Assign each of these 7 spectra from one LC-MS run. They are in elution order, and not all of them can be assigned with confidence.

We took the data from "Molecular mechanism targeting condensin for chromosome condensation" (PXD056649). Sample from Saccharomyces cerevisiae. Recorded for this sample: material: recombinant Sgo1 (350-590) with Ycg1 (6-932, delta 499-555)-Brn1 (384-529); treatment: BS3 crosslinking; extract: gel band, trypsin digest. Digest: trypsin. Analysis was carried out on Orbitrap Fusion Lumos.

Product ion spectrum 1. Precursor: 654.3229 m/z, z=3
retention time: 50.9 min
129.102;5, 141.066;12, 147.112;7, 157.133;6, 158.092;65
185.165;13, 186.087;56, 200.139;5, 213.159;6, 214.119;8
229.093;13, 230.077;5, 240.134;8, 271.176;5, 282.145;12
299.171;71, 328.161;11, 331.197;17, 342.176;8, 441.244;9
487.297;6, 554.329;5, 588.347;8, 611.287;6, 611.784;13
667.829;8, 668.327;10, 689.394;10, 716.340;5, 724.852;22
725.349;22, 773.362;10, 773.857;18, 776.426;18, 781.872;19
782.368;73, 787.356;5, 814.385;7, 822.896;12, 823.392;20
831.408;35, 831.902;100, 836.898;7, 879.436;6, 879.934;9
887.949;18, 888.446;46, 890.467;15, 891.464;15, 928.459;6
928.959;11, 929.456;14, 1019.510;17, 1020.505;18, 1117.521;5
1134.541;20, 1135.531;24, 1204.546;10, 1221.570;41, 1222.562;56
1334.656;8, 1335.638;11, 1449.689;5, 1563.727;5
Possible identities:
1. NAIVN[Deamidated]NLSDENSTTRPSK (55%)
2. NAIVNN[Deamidated]LSDENSTTRPSK (40%)
Neutral mass: 1959.947 Da
Fragment assignments for the first candidate:
129.102;5 [y1-H2O], 141.066;12 [unknown], 147.112;7 [y1], 157.133;6 [unknown], 158.092;65 [a2]
185.165;13 [internal IV-CO], 186.087;56 [b2], 200.139;5 [unknown], 213.159;6 [internal IV], 214.119;8 [unknown]
229.093;13 [unknown], 230.077;5 [internal N[Deamidated]N], 240.134;8 [unknown], 271.176;5 [a3], 282.145;12 [b3-NH3]
299.171;71 [b3], 328.161;11 [unknown], 331.197;17 [y3], 342.176;8 [unknown], 441.244;9 [unknown]
487.297;6 [y4], 554.329;5 [unknown], 588.347;8 [y5], 611.287;6 [y11²⁺], 611.784;13 [unknown]
667.829;8 [y12²⁺], 668.327;10 [y12²⁺ isotope], 689.394;10 [y6], 716.340;5 [y13-NH3²⁺], 724.852;22 [y13²⁺]
725.349;22 [y13²⁺ isotope], 773.362;10 [y14-H2O²⁺], 773.857;18 [y14-NH3²⁺], 776.426;18 [y7], 781.872;19 [unknown]
782.368;73 [y14²⁺], 787.356;5 [unknown], 814.385;7 [unknown], 822.896;12 [y15-H2O²⁺], 823.392;20 [y15-NH3²⁺]
831.408;35 [unknown], 831.902;100 [y15²⁺], 836.898;7 [unknown], 879.436;6 [y16-H2O²⁺], 879.934;9 [y16-NH3²⁺]
887.949;18 [unknown], 888.446;46 [y16²⁺], 890.467;15 [y8], 891.464;15 [y8 isotope], 928.459;6 [unknown]
928.959;11 [unknown], 929.456;14 [unknown], 1019.510;17 [y9], 1020.505;18 [y9 isotope], 1117.521;5 [y10-NH3]
1134.541;20 [y10], 1135.531;24 [unknown], 1204.546;10 [y11-NH3], 1221.570;41 [y11], 1222.562;56 [unknown]
1334.656;8 [y12], 1335.638;11 [unknown], 1449.689;5 [unknown], 1563.727;5 [y14]

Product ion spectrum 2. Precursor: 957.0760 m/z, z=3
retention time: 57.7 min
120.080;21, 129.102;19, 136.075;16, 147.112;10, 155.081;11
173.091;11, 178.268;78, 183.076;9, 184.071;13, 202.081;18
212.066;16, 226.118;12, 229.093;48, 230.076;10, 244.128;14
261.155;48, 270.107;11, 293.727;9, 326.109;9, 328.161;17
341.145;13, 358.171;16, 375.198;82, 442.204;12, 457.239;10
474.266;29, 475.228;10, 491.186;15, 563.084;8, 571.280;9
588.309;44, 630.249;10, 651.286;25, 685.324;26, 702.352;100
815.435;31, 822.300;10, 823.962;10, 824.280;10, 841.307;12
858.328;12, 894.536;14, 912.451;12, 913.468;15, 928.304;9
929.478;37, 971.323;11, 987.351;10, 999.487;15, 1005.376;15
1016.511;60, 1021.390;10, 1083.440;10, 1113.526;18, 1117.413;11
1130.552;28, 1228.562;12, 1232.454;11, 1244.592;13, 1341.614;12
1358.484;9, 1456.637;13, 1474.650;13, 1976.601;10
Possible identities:
1. [Acetyl]-GTSNNNNNYNNFDNNNSNINNVNNK (75%)
Neutral mass: 2868.206 Da
Fragment assignments:
120.080;21 [Imm-F], 129.102;19 [y1-H2O], 136.075;16 [Imm-Y], 147.112;10 [y1], 155.081;11 [unknown]
173.091;11 [a2], 178.268;78 [unknown], 183.076;9 [b2-H2O], 184.071;13 [internal SN-H2O], 202.081;18 [internal SN]
212.066;16 [unknown], 226.118;12 [unknown], 229.093;48 [internal NN], 230.076;10 [internal DN], 244.128;14 [y2-NH3]
261.155;48 [y2], 270.107;11 [b3-H2O], 293.727;9 [unknown], 326.109;9 [unknown], 328.161;17 [internal NNV]
341.145;13 [unknown], 358.171;16 [y3-NH3], 375.198;82 [y3], 442.204;12 [internal NNVN], 457.239;10 [y4-NH3]
474.266;29 [y4], 475.228;10 [unknown], 491.186;15 [internal NNFD], 563.084;8 [unknown], 571.280;9 [y5-NH3]
588.309;44 [y5], 630.249;10 [b6], 651.286;25 [unknown], 685.324;26 [y6-NH3], 702.352;100 [y6]
815.435;31 [y7], 822.300;10 [unknown], 823.962;10 [unknown], 824.280;10 [unknown], 841.307;12 [b8-NH3]
858.328;12 [b8], 894.536;14 [unknown], 912.451;12 [y8-NH3], 913.468;15 [unknown], 928.304;9 [unknown]
929.478;37 [y8], 971.323;11 [unknown], 987.351;10 [unknown], 999.487;15 [y9-NH3], 1005.376;15 [unknown]
1016.511;60 [y9], 1021.390;10 [b9], 1083.440;10 [unknown], 1113.526;18 [y10-NH3], 1117.413;11 [unknown]
1130.552;28 [y10], 1228.562;12 [unknown], 1232.454;11 [b11-NH3], 1244.592;13 [y11], 1341.614;12 [y12-NH3]
1358.484;9 [unknown], 1456.637;13 [y13-NH3], 1474.650;13 [unknown], 1976.601;10 [unknown]

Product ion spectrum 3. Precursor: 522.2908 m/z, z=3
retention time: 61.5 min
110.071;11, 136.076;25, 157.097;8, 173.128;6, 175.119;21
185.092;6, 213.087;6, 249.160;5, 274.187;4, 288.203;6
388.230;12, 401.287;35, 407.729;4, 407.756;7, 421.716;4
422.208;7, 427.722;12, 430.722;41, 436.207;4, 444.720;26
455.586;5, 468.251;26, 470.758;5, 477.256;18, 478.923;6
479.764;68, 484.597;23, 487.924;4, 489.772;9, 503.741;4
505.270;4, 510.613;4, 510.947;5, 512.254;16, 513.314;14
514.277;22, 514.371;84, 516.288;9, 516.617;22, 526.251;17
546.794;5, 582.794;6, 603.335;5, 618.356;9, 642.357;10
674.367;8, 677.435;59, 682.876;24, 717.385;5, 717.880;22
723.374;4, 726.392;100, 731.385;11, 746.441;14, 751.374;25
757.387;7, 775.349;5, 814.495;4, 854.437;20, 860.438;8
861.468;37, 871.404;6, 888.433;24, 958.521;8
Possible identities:
1. LSEH[Carbamidomethyl]LNHYILLR (70%)
Neutral mass: 1563.851 Da
Fragment assignments:
110.071;11 [Imm-H], 136.076;25 [Imm-Y], 157.097;8 [unknown], 173.128;6 [a2], 175.119;21 [y1]
185.092;6 [unknown], 213.087;6 [unknown], 249.160;5 [unknown], 274.187;4 [unknown], 288.203;6 [y2]
388.230;12 [unknown], 401.287;35 [y3], 407.729;4 [unknown], 407.756;7 [unknown], 421.716;4 [unknown]
422.208;7 [unknown], 427.722;12 [unknown], 430.722;41 [unknown], 436.207;4 [b7-NH3²⁺], 444.720;26 [b7²⁺]
455.586;5 [y10³⁺], 468.251;26 [unknown], 470.758;5 [unknown], 477.256;18 [unknown], 478.923;6 [unknown]
479.764;68 [unknown], 484.597;23 [y11³⁺], 487.924;4 [unknown], 489.772;9 [unknown], 503.741;4 [unknown]
505.270;4 [unknown], 510.613;4 [unknown], 510.947;5 [unknown], 512.254;16 [unknown], 513.314;14 [unknown]
514.277;22 [unknown], 514.371;84 [y4], 516.288;9 [precursor-H2O³⁺], 516.617;22 [precursor-NH3³⁺], 526.251;17 [b8²⁺]
546.794;5 [unknown], 582.794;6 [b9²⁺], 603.335;5 [unknown], 618.356;9 [y9²⁺], 642.357;10 [unknown]
674.367;8 [y10-NH3²⁺], 677.435;59 [y5], 682.876;24 [y10²⁺], 717.385;5 [y11-H2O²⁺], 717.880;22 [y11-NH3²⁺]
723.374;4 [a6], 726.392;100 [y11²⁺], 731.385;11 [unknown], 746.441;14 [unknown], 751.374;25 [b6]
757.387;7 [unknown], 775.349;5 [unknown], 814.495;4 [y6], 854.437;20 [unknown], 860.438;8 [a7]
861.468;37 [unknown], 871.404;6 [b7-NH3], 888.433;24 [b7], 958.521;8 [unknown]

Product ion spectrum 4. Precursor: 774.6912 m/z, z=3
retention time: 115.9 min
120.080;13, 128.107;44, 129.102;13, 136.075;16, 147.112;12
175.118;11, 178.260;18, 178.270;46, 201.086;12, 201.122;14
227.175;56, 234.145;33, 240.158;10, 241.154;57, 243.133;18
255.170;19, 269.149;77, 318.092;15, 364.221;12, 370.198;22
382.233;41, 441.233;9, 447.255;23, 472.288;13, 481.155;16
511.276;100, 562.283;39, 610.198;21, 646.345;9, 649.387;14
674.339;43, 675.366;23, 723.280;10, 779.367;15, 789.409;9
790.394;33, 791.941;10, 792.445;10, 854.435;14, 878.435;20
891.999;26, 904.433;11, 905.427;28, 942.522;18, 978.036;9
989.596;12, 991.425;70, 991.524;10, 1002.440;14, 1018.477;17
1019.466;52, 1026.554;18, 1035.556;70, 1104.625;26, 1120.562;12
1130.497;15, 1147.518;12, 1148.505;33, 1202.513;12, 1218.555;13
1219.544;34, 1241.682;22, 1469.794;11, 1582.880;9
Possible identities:
1. [Delta:H(2)C(2)]-ELLEYSDDIAENDNLDNVSK (90%)
Precursor mass error: -1.3 ppm | Neutral mass: 2321.052 Da
Fragment assignments:
120.080;13 [unknown], 128.107;44 [unknown], 129.102;13 [y1-H2O], 136.075;16 [Imm-Y], 147.112;12 [y1]
175.118;11 [unknown], 178.260;18 [unknown], 178.270;46 [unknown], 201.086;12 [internal AE], 201.122;14 [unknown]
227.175;56 [internal LL], 234.145;33 [y2], 240.158;10 [unknown], 241.154;57 [a2], 243.133;18 [internal LE]
255.170;19 [unknown], 269.149;77 [b2], 318.092;15 [internal SDD], 364.221;12 [b3-H2O], 370.198;22 [unknown]
382.233;41 [b3], 441.233;9 [unknown], 447.255;23 [y4], 472.288;13 [unknown], 481.155;16 [internal YSDD]
511.276;100 [b4], 562.283;39 [y5], 610.198;21 [unknown], 646.345;9 [a5], 649.387;14 [unknown]
674.339;43 [b5], 675.366;23 [y6], 723.280;10 [unknown], 779.367;15 [unknown], 789.409;9 [y7]
790.394;33 [unknown], 791.941;10 [unknown], 792.445;10 [unknown], 854.435;14 [unknown], 878.435;20 [unknown]
891.999;26 [unknown], 904.433;11 [y8], 905.427;28 [unknown], 942.522;18 [unknown], 978.036;9 [unknown]
989.596;12 [unknown], 991.425;70 [b8], 991.524;10 [unknown], 1002.440;14 [unknown], 1018.477;17 [y9]
1019.466;52 [unknown], 1026.554;18 [unknown], 1035.556;70 [unknown], 1104.625;26 [unknown], 1120.562;12 [unknown]
1130.497;15 [y10-NH3], 1147.518;12 [y10], 1148.505;33 [unknown], 1202.513;12 [unknown], 1218.555;13 [y11]
1219.544;34 [unknown], 1241.682;22 [unknown], 1469.794;11 [unknown], 1582.880;9 [unknown]

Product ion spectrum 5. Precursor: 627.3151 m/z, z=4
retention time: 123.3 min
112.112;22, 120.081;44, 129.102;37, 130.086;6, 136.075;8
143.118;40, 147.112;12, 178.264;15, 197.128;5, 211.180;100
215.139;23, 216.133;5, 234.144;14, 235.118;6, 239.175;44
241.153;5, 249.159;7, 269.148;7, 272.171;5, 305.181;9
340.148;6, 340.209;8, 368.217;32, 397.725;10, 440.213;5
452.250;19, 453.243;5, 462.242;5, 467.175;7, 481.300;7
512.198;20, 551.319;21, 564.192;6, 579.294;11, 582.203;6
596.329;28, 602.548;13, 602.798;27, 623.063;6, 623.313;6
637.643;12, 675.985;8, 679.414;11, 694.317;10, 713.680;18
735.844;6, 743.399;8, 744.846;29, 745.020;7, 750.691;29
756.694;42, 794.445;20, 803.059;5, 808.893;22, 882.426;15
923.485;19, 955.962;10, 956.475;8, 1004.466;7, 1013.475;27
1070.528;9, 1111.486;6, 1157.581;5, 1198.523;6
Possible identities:
1. [Delta:H(2)C(2)]-VLEIDFFKTDDSFEDKVFASK (80%)
Neutral mass: 2505.231 Da
Fragment assignments:
112.112;22 [unknown], 120.081;44 [Imm-F], 129.102;37 [y1-H2O], 130.086;6 [y1-NH3], 136.075;8 [unknown]
143.118;40 [unknown], 147.112;12 [y1], 178.264;15 [unknown], 197.128;5 [unknown], 211.180;100 [a2]
215.139;23 [unknown], 216.133;5 [y2-H2O], 234.144;14 [y2], 235.118;6 [unknown], 239.175;44 [b2]
241.153;5 [unknown], 249.159;7 [unknown], 269.148;7 [unknown], 272.171;5 [unknown], 305.181;9 [y3]
340.148;6 [unknown], 340.209;8 [y6²⁺], 368.217;32 [b3], 397.725;10 [y7²⁺], 440.213;5 [unknown]
452.250;19 [y4], 453.243;5 [y8-H2O²⁺], 462.242;5 [y8²⁺], 467.175;7 [unknown], 481.300;7 [b4]
512.198;20 [unknown], 551.319;21 [y5], 564.192;6 [unknown], 579.294;11 [y10²⁺], 582.203;6 [unknown]
596.329;28 [b5], 602.548;13 [unknown], 602.798;27 [unknown], 623.063;6 [precursor-NH3⁴⁺], 623.313;6 [precursor-NH3⁴⁺ isotope]
637.643;12 [y16³⁺], 675.985;8 [y17³⁺], 679.414;11 [y6], 694.317;10 [y12²⁺], 713.680;18 [y18³⁺]
735.844;6 [y13-H2O²⁺], 743.399;8 [b6], 744.846;29 [y13²⁺], 745.020;7 [unknown], 750.691;29 [unknown]
756.694;42 [y19³⁺], 794.445;20 [y7], 803.059;5 [unknown], 808.893;22 [y14²⁺], 882.426;15 [y15²⁺]
923.485;19 [y8], 955.962;10 [y16²⁺], 956.475;8 [unknown], 1004.466;7 [y17-H2O²⁺], 1013.475;27 [y17²⁺]
1070.528;9 [unknown], 1111.486;6 [unknown], 1157.581;5 [y10], 1198.523;6 [unknown]

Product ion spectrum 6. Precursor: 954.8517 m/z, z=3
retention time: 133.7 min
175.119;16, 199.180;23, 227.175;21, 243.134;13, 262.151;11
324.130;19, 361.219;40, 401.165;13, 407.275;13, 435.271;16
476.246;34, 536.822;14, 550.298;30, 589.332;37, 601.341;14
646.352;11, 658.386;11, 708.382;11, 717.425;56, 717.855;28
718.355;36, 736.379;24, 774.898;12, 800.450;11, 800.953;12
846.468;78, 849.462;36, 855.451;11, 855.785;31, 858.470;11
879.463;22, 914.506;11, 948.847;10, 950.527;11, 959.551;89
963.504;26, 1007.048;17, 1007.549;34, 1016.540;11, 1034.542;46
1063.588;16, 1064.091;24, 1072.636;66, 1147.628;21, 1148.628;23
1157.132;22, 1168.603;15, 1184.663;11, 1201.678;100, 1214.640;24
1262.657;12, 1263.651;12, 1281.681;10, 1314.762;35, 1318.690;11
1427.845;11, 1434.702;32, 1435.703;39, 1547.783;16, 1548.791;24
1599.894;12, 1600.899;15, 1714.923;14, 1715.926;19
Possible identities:
1. LIAHDWLNALDGDLIELLEKLDVSR selected as M+1 (99%)
Elemental formula: C129H209N33O40 | Neutral mass: 2861.533 Da (M+1 peak)
Fragment assignments:
175.119;16 [y1], 199.180;23 [a2], 227.175;21 [b2], 243.134;13 [internal IE], 262.151;11 [y2]
324.130;19 [internal AHD], 361.219;40 [y3], 401.165;13 [internal LDGD], 407.275;13 [a4], 435.271;16 [b4]
476.246;34 [y4], 536.822;14 [y9²⁺], 550.298;30 [b5], 589.332;37 [y5], 601.341;14 [y10²⁺]
646.352;11 [unknown], 658.386;11 [unknown], 708.382;11 [a6], 717.425;56 [y6], 717.855;28 [b13²⁺]
718.355;36 [b13²⁺ isotope], 736.379;24 [b6], 774.898;12 [unknown], 800.450;11 [y14²⁺], 800.953;12 [y14²⁺ isotope]
846.468;78 [y7], 849.462;36 [b7], 855.451;11 [y22³⁺], 855.785;31 [y22³⁺ isotope], 858.470;11 [unknown]
879.463;22 [unknown], 914.506;11 [y16²⁺], 948.847;10 [precursor-NH3³⁺], 950.527;11 [unknown], 959.551;89 [y8]
963.504;26 [b8], 1007.048;17 [y18²⁺], 1007.549;34 [y18²⁺ isotope], 1016.540;11 [b9-H2O], 1034.542;46 [b9]
1063.588;16 [y19²⁺], 1064.091;24 [y19²⁺ isotope], 1072.636;66 [y9], 1147.628;21 [b10], 1148.628;23 [b10 isotope]
1157.132;22 [unknown], 1168.603;15 [unknown], 1184.663;11 [unknown], 1201.678;100 [y10], 1214.640;24 [unknown]
1262.657;12 [b11], 1263.651;12 [b11 isotope], 1281.681;10 [unknown], 1314.762;35 [y11], 1318.690;11 [unknown]
1427.845;11 [y12], 1434.702;32 [b13], 1435.703;39 [b13 isotope], 1547.783;16 [b14], 1548.791;24 [b14 isotope]
1599.894;12 [y14], 1600.899;15 [y14 isotope], 1714.923;14 [y15], 1715.926;19 [y15 isotope]

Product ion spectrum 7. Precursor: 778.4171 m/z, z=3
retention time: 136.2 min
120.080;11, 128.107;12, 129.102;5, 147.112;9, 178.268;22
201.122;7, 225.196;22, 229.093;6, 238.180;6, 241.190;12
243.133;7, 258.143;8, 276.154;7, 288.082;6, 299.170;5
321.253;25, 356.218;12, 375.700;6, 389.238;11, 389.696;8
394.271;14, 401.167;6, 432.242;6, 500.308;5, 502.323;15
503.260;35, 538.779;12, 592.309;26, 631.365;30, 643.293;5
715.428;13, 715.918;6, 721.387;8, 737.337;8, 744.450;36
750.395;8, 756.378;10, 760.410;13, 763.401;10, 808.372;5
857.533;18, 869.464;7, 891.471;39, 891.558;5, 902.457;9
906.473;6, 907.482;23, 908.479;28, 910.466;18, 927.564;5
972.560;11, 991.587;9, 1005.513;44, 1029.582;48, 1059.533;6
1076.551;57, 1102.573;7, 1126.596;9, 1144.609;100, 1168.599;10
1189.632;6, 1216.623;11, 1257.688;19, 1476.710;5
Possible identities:
1. [Acetyl]-LIAHDWLNALDGDLIELLEK (40%)
Neutral mass: 2332.229 Da
Fragment assignments:
120.080;11 [unknown], 128.107;12 [a1], 129.102;5 [y1-H2O], 147.112;9 [y1], 178.268;22 [unknown]
201.122;7 [unknown], 225.196;22 [unknown], 229.093;6 [unknown], 238.180;6 [unknown], 241.190;12 [a2]
243.133;7 [internal IE], 258.143;8 [y2-H2O], 276.154;7 [y2], 288.082;6 [internal DGD], 299.170;5 [internal LNA]
321.253;25 [unknown], 356.218;12 [internal LIE], 375.700;6 [unknown], 389.238;11 [y3], 389.696;8 [b6²⁺]
394.271;14 [unknown], 401.167;6 [internal LDGD], 432.242;6 [unknown], 500.308;5 [unknown], 502.323;15 [y4]
503.260;35 [b8²⁺], 538.779;12 [b9²⁺], 592.309;26 [b5], 631.365;30 [y5], 643.293;5 [unknown]
715.428;13 [unknown], 715.918;6 [unknown], 721.387;8 [unknown], 737.337;8 [unknown], 744.450;36 [y6]
750.395;8 [unknown], 756.378;10 [unknown], 760.410;13 [unknown], 763.401;10 [unknown], 808.372;5 [unknown]
857.533;18 [y7], 869.464;7 [unknown], 891.471;39 [b7], 891.558;5 [unknown], 902.457;9 [unknown]
906.473;6 [unknown], 907.482;23 [unknown], 908.479;28 [unknown], 910.466;18 [unknown], 927.564;5 [unknown]
972.560;11 [y8], 991.587;9 [unknown], 1005.513;44 [b8], 1029.582;48 [y9], 1059.533;6 [b9-NH3]
1076.551;57 [b9], 1102.573;7 [unknown], 1126.596;9 [y10-H2O], 1144.609;100 [y10], 1168.599;10 [unknown]
1189.632;6 [b10], 1216.623;11 [unknown], 1257.688;19 [y11], 1476.710;5 [b13]